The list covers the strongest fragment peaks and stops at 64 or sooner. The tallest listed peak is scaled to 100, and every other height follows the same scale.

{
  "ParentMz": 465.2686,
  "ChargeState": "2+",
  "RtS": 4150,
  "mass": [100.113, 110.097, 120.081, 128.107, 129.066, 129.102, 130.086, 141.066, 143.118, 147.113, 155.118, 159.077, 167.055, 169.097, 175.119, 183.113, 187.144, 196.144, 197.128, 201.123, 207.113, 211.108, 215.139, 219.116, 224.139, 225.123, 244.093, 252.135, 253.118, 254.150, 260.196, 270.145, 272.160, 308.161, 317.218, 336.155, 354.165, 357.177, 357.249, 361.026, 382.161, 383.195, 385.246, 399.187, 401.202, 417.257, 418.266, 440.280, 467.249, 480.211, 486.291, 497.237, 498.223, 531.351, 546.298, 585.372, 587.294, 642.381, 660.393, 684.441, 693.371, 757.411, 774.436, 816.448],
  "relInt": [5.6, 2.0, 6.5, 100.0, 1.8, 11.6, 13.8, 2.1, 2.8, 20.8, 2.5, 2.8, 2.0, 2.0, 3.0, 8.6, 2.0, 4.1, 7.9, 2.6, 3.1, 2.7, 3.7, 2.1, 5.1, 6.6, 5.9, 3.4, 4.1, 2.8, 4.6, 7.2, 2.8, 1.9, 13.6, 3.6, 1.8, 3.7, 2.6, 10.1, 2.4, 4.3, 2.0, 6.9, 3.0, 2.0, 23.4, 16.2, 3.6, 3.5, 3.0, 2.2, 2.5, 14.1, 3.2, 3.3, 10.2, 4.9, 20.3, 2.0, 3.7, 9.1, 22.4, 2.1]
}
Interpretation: [Acetyl]-INELTGIK [60%]; alternatively something unlisted [40%]
Observed mass: 928.523 Da
Fragment matches: 128.107 (a1) | 129.102 (y1-H2O) | 130.086 (y1-NH3) | 141.066 (int. TG-H2O) | 147.113 (y1) | 159.077 (int. TG) | 187.144 (int. LT-CO) | 197.128 (int. LT-H2O) | 201.123 (y4-NH3 2+) | 215.139 (int. LT) | 244.093 (int. NE) | 252.135 (b2-H2O) | 253.118 (b2-NH3) | 254.150 (int. LTG-H2O) | 260.196 (y2) | 270.145 (b2) | 272.160 (int. LTG) | 317.218 (y3) | 357.177 (int. NEL) | 382.161 (b3-NH3) | 385.246 (int. LTGI) | 399.187 (b3) | 401.202 (int. ELTG) | 418.266 (y4) | 531.351 (y5) | 642.381 (y6-H2O) | 660.393 (y6) | 757.411 (y7-NH3) | 774.436 (y7)

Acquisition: In terms of species, the sample is from Homo sapiens. Recorded for this sample: strain: HCT116; material: cells; genotype: PSMD6-EGFP-3xFLAG knock-in (homozygous); treatment: formaldehyde cross-linking 0.2%; extract: anti-FLAG pull-down, FLAG peptide elution. Digestion was done with trypsin. MS/MS on Q Exactive, fragmentation by HCD.